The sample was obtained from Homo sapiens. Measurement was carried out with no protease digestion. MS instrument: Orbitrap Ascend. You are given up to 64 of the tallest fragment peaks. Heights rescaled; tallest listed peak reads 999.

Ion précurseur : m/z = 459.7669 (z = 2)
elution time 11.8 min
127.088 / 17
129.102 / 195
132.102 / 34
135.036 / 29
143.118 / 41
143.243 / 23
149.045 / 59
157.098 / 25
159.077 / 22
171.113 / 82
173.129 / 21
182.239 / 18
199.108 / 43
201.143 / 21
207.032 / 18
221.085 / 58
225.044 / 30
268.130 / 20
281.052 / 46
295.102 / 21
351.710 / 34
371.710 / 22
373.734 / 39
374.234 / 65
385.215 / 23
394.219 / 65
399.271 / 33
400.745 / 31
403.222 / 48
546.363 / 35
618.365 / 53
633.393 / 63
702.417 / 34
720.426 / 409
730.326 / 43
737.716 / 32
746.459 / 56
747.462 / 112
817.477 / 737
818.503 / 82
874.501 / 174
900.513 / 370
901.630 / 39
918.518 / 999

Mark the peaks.
y1 = 132.102 | y5 = 546.363 | y6 = 633.393 | y7 = 720.426 | y8 = 817.477 | b2 = 199.108 | b8^2 = 394.219 | y7-H2O = 702.417 | y7-H2O^2 = 351.710 | b3-H2O = 268.130 | b8-H2O^2 = 385.215 | a2 = 171.113

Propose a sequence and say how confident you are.
TPSSKKSAL, probability 0.99

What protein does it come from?
Ras GTPase-activating protein 4 (RASA4, O43374), residues 606 to 614; it is shared, with other genes numbering 1.

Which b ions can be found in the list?
b2 and b8.

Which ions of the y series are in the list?
y1, y5, y6, y7 and y8.